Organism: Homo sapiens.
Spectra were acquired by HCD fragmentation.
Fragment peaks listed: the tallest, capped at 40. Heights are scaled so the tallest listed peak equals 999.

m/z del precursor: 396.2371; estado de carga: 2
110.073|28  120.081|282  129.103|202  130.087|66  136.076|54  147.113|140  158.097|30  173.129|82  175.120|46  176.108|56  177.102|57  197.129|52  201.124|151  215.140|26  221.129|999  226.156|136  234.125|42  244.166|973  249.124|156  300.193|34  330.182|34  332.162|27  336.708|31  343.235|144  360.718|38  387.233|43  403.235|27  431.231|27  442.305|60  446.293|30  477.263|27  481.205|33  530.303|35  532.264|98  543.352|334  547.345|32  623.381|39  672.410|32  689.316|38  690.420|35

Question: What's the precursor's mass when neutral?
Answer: First m/z − 1.00728, then × 2: 790.460 Da.

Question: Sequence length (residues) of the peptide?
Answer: 7 amino acid residues.

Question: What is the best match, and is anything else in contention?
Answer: {"TFTVVPK": "almost certain"}

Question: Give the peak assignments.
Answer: y1 +K (147.113); y2 +P (244.166); y3 +V (343.235); y4 +V (442.305); y5 +T (543.352); y6 +F (690.420); b2 +TF (249.124); y1-H2O (129.103); y1-NH3 (130.087); y2-H2O (226.156); y6-H2O (672.410); y6-H2O 2+ (336.708); b3-H2O (332.162); b4-H2O (431.231); b5-H2O (530.303); a2 (221.129); precursor-H2O 2+ (387.233); int(TV-CO) (173.129); int(VP) (197.129); int(TV) (201.124); int(TVV) (300.193); F immonium (120.081)

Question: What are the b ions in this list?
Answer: b2.

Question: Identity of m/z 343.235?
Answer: Assignment for m/z 343.235: y3, i.e. the last 3 residues (VPK), charge 1+.

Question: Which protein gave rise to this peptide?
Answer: Taperin (TPRN, Q4KMQ1), residues 500 to 506.